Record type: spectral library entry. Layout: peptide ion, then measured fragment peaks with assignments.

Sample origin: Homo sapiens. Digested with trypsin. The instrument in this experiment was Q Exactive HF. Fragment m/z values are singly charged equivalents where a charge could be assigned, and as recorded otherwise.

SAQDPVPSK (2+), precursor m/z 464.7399
147.113;27 y(1)
159.076;21 b(2)
164.910;7
165.102;20
166.053;13
166.086;12
167.083;8
171.076;9
173.128;13
175.119;53
183.112;9
185.165;9
191.118;25
195.075;7
201.122;7
217.355;17
217.381;52
219.113;16
227.066;10
234.145;10 y(2)
244.094;11
244.166;9
247.111;10
265.121;10
269.123;9 b(3)-H2O
272.172;7
282.183;7
294.146;8
304.162;15
304.467;45
331.198;100 y(3)
343.209;20
359.029;9
360.030;12
361.026;36
419.196;10
433.198;11
476.237;8
480.266;10
492.256;7
516.253;7
527.317;30 y(5)
536.232;9
560.271;8
589.284;13
645.282;25
653.281;11
699.323;8
700.312;9
709.287;9
716.320;34
733.881;8
753.381;8 y(7)-NH3
780.286;10
ID confidence: high

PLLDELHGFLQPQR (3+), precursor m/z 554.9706
147.113;11
151.693;4
152.323;4
158.093;5 y(1)-NH3
173.129;5
175.119;27 y(1)
177.112;14
183.149;61 a(2)
199.181;15 internal LL-CO
201.123;8 internal LD-CO
205.859;5
211.144;21 b(2)
215.140;5
217.021;33
217.048;14
221.138;6
226.119;6 internal QP
227.176;6 internal LL
229.119;16 internal LD
242.150;6 internal LQ
244.166;11
245.078;7 internal DE
267.115;5
268.895;5
330.000;5
334.885;5
358.161;22 internal LDE
383.202;18 y(3)-NH3
397.627;6
400.228;28 y(3)
408.186;5
435.271;8
439.255;6 b(4)
471.247;7 internal LLDE
503.294;11
528.288;8 y(4)
550.298;8
568.294;6 b(5)
574.331;13
580.308;8
641.368;15 y(5)
670.337;6 y(11)^2
697.363;9
726.875;7 y(12)^2
727.388;5
783.920;5
784.392;5
788.439;16 y(6)
845.464;100 y(7)
965.504;6 y(8)-NH3
982.521;71 y(8)
1095.596;6 y(9)
1651.929;7
ID confidence: high

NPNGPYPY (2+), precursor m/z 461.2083
147.113;12
155.082;7
155.117;3
157.134;9
159.075;3
159.113;5
165.053;4
166.085;4
167.082;3
171.112;3
173.129;9
175.087;4
175.118;17
182.081;5 y(1)
183.113;6
184.109;5 a(2)
194.091;3 b(2)-H2O
195.076;13 b(2)-NH3
199.071;4
199.181;5
200.139;3
201.123;27
207.115;4
211.119;3
212.103;19 b(2)
215.138;4
217.998;6
218.024;14
218.151;4
221.128;6
229.119;6
233.128;15
243.135;4
244.165;4
245.185;4
252.097;6
264.097;5
269.125;14 internal PNG
279.134;100 y(2)
288.203;4
291.109;7
292.092;12
309.120;11 b(3)-NH3
321.157;5
326.145;3 b(3)
366.141;12 b(4)-NH3
375.165;7
383.167;11 b(4)
446.166;5
448.277;5
454.488;3
463.192;11 b(5)-NH3
480.219;6 b(5)
484.216;11
501.250;6
512.209;7
529.242;8 internal PNGPY
538.262;5
561.306;4
563.304;6
581.241;6
598.257;6
605.343;6
609.231;9
615.285;8 a(6)
625.274;4 b(6)-H2O
626.252;25 b(6)-NH3
643.279;16 b(6)
667.305;3
680.341;4
691.353;4
692.343;8
709.322;4
ID confidence: high